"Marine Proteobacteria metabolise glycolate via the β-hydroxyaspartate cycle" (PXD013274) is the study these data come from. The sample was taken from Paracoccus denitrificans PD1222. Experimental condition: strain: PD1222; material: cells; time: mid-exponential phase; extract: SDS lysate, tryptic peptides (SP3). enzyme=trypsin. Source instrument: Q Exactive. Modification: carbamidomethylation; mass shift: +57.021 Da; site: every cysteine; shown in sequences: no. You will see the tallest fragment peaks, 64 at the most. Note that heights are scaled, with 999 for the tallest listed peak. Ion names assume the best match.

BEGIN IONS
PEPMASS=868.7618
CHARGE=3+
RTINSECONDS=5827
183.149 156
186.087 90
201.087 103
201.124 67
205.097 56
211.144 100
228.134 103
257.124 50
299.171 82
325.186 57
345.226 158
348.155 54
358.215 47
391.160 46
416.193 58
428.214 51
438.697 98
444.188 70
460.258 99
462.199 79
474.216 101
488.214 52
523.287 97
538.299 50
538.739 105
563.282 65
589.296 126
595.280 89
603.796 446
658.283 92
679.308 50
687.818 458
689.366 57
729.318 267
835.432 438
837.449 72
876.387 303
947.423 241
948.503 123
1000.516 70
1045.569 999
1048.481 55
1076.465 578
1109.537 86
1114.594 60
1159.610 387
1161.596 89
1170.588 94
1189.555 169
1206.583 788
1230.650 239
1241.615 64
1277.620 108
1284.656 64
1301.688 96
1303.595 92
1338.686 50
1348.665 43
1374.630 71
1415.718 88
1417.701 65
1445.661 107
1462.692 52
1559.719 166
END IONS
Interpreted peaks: 345.226 -> y3 +AVR, 460.258 -> y4 +D, 589.296 -> y5 +E, 835.432 -> y7 +FV, 1045.569 -> y9 +PI, 523.287 -> y9²⁺, 1159.610 -> y10 +N, 1230.650 -> y11 +A, 1301.688 -> y12 +A, 1415.718 -> y13 +N, 658.283 -> b5, 729.318 -> b6 +A, 876.387 -> b7 +F, 438.697 -> b7²⁺, 947.423 -> b8 +A, 474.216 -> b8²⁺, 1076.465 -> b9 +E, 538.739 -> b9²⁺, 1189.555 -> b10 +L, 595.280 -> b10²⁺, 1303.595 -> b11 +N, 1374.630 -> b12 +A, 687.818 -> b12²⁺, 1445.661 -> b13 +A, 1559.719 -> b14 +N, 1284.656 -> y12-NH3, 679.308 -> b12-NH3²⁺, 1206.583 -> b22-H2O²⁺, 183.149 -> internal-PI-CO, 186.087 -> internal-NA, 201.087 -> internal-AE, 211.144 -> internal-PI, 228.134 -> internal-LN, 257.124 -> internal-NAA, 299.171 -> internal-LNA, 325.186 -> internal-NPI, 348.155 -> internal-FAE, 358.215 -> internal-PIF, 428.214 -> internal-AELN
Leading candidate: REDEQAFAELNAANPIFVEDAVR (99%)
PTMs: none; Molecular formula: C113H174N32O39; Calculated mass: 2603.2616 Da; Explained intensity: 78%; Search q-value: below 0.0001